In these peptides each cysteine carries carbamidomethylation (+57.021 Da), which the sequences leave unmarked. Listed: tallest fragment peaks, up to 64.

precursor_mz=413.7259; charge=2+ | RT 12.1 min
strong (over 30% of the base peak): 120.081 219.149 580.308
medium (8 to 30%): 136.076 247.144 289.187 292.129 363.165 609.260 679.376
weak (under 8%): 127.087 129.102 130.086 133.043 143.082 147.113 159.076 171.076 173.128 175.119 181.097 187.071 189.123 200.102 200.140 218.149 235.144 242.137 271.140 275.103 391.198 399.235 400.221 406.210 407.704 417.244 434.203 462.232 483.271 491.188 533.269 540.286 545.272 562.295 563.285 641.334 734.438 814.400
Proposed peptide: FVYQAAK
How sure: high, 99%
Mods: none; Calculated mass: 825.4385 Da; Precursor error: -1.5 ppm; Bonds covered: 6 of 6; Protein: Mast cell carboxypeptidase A (Cpa3, P21961); Measured neutral mass: 825.437 Da
Peak labels:
y(1) +K: 147.113
y(2) +A: 218.149
y(3) +A: 289.187
y(4) +Q: 417.244
y(5) +Y: 580.308
y(6) +V: 679.376
b(2) +FV: 247.144
y(1)-H2O: 129.102
y(1)-NH3: 130.086
y(2)-H2O: 200.140
y(4)-H2O: 399.235
y(4)-NH3: 400.221
y(5)-NH3: 563.285
a(2): 219.149
int(AA): 143.082
int(QA): 200.102
int(QAA): 271.140
int(YQ): 292.129
int(YQA): 363.165
int(VYQ): 391.198
int(YQAA): 434.203
int(VYQA): 462.232
imm. F: 120.081
imm. Y: 136.076

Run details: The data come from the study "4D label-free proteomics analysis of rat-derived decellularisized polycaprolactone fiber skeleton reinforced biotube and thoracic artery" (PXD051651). Organism(s): Rattus norvegicus. The study profiles the proteins in two decellularized rat-derived scaffolds to judge their capacity to induce vascular regeneration as vascular grafts. It compares a decellularized polycaprolactone fiber skeleton reinforced biotube with decellularized thoracic artery using label-free proteomics. Sample conditions: material: decellularized polycaprolactone fiber reinforced biotube. Enzyme: trypsin. The spectra come from Orbitrap Fusion, and fragmentation was by HCD.